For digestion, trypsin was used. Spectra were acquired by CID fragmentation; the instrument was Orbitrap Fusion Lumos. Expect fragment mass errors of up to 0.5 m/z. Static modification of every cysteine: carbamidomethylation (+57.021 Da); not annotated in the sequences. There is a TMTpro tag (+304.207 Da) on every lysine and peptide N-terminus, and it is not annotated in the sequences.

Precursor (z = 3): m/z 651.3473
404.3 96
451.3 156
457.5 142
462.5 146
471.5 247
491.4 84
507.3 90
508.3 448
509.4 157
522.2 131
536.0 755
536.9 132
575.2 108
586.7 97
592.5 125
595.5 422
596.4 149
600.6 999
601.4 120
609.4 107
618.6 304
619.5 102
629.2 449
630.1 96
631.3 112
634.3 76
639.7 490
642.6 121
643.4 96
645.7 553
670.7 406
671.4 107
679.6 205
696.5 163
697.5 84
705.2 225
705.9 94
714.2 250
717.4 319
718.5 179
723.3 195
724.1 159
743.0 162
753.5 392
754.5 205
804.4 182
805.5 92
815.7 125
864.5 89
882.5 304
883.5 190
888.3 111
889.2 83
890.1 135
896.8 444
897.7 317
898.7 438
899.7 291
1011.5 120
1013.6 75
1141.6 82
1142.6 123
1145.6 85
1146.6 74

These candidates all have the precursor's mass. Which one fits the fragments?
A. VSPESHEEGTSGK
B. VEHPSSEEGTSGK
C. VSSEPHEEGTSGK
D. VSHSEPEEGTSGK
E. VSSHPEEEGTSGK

A
Count of matched b and y ions: 19 for A, 15 for B, 17 for C, 16 for D and 16 for E.

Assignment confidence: 99%
Peak assignments:
ion	m/z
y1	451.3
y2	508.3
y3	595.5
y4	696.5
y5	753.5
y6	882.5
y7	1011.5
y9++	618.6
b1	404.3
b2	491.4
b4	717.4
b5	804.4
b6++	471.5
b7++	536.0
b8++	600.6
b9++	629.2
b10++	679.6
precursor-H2O+++	645.7
y2 iso1	509.4
y3 iso1	596.4
y4 iso1	697.5
b4 iso1	718.5
y5 iso1	754.5
b5 iso1	805.5
y6 iso1	883.5